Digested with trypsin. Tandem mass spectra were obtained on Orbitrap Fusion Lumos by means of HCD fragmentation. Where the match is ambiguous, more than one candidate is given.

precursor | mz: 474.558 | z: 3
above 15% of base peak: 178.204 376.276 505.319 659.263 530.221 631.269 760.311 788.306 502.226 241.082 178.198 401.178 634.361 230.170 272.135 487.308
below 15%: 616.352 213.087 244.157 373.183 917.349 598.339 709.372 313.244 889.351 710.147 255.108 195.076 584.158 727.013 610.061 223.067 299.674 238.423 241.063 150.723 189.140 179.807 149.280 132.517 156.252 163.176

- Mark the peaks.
  y1 376.276, y2 505.319, y3 634.361, b2 272.135, b3 401.178, b4 530.221, b5 659.263, b6 788.306, b7 917.349, y2-18 487.308, y2-18^2+ 244.157, y3-18 616.352, b2-17 255.108, a3 373.183, a4 502.226, a5 631.269, a6 760.311, a7 889.351, whole tag 230.170

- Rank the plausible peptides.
  RDEEEEEEK[+229.1629] - very high, 99%